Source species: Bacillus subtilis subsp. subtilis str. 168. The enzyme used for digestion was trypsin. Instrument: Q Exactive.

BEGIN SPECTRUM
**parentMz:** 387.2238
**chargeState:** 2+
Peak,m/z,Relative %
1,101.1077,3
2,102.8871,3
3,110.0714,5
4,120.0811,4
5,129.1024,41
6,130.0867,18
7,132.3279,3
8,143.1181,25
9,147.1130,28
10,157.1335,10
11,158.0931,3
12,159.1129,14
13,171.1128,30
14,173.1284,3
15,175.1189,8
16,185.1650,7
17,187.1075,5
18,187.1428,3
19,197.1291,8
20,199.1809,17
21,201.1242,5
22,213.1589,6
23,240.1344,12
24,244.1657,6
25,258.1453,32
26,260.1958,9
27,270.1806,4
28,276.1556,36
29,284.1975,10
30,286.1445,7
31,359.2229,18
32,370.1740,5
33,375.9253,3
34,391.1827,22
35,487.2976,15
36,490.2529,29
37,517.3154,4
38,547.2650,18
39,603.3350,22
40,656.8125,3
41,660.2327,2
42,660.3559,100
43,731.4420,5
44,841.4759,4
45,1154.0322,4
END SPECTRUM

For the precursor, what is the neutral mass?
The neutral mass is 772.433 Da, from (m/z − 1.00728) × 2.

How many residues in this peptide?
7 amino acid residues.

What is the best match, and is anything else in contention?
LGLVDEK (99%)

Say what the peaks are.
147.1130 → y(1)
276.1556 → y(2)
391.1827 → y(3)
490.2529 → y(4)
603.3350 → y(5)
660.3559 → y(6)
171.1128 → b(2)
284.1975 → b(3)
129.1024 → y(1)-H2O
130.0867 → y(1)-NH3
258.1453 → y(2)-H2O
143.1181 → a(2)
185.1650 → int(LV-CO)
213.1589 → int(LV)
270.1806 → int(GLV)
101.1077 → immonium K

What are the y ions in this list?
y1, y2, y3, y4, y5 and y6.

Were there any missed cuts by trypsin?
No site was missed.

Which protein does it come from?
UPF0358 protein YlaN (ylaN, O07638), residues 64 to 70.